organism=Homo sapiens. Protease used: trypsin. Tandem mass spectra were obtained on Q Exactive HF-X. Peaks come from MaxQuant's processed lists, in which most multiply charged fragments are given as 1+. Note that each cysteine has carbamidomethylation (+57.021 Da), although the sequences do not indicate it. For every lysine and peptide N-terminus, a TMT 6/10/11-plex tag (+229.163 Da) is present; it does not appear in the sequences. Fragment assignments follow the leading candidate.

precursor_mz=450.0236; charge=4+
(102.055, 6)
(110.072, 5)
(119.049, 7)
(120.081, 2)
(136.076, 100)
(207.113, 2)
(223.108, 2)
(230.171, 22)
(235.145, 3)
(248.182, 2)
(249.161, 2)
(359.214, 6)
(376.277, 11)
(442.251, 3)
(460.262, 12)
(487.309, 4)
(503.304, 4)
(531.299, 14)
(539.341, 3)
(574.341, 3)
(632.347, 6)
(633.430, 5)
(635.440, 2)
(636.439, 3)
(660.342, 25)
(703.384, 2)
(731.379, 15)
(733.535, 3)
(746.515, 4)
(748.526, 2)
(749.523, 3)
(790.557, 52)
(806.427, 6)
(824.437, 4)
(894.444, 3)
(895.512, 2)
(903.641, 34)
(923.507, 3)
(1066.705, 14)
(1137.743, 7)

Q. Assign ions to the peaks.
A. E immonium = 102.055, Y immonium = 136.076, intact tag = 230.171, b1 = 359.214, y1 = 376.277, b2-H2O = 442.251, b2 = 460.262, a3 = 503.304, b3 = 531.299, a4 = 632.347, b4 = 660.342, a5 = 703.384, b5 = 731.379, y2 = 733.535, y3 = 790.557, b6 = 894.444, y4 = 903.641, y5 = 1066.705, y6 = 1137.743

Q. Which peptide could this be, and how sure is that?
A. ETAEAYLGKK
How sure: firm
Competing matches: none

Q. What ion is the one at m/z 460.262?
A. The peak at m/z 460.262 is assigned to b2, which represents the first 2 residues (ET), charge 1+.

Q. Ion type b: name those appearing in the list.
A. b1, b2, b3, b4, b5 and b6.